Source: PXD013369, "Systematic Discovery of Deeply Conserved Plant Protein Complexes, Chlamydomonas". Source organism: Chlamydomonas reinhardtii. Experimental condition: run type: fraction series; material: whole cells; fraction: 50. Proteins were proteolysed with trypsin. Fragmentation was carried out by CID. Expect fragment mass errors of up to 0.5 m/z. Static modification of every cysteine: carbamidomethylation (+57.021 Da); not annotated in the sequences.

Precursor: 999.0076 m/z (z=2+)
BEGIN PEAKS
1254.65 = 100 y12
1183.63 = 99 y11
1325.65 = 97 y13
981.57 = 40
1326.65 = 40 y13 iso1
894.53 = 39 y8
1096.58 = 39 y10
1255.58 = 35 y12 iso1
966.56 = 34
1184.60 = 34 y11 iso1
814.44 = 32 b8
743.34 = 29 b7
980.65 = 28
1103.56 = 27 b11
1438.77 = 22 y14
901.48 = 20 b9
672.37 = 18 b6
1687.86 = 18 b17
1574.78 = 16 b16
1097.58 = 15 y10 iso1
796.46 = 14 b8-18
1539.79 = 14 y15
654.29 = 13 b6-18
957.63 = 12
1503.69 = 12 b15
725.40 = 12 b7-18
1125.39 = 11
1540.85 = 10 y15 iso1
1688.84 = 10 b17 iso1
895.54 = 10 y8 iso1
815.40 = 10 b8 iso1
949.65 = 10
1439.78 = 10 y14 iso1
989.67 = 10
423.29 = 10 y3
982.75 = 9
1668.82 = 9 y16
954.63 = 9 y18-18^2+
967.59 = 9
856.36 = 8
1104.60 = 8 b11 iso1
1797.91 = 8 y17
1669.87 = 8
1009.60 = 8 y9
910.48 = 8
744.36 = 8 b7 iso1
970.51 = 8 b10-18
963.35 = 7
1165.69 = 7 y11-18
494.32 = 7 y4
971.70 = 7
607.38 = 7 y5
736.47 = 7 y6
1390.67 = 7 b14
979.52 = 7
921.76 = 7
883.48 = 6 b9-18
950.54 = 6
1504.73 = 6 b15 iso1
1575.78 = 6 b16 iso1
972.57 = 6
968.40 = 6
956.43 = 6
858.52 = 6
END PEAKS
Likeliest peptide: AKEETLAASSDGTELALYK
Est. probability: 99%
Molecular formula: C86H141N21O33
Precursor error: +0.3 ppm
Backbone bonds with an ion: 15 of 18
From protein: Uncharacterized protein (CHLRE_12g510000v5, A0A2K3D2N5)
Residues: 95-113
Measured neutral mass: 1996.001 Da
Order taken from the database: A1-K2, G12-T13, Y18-K19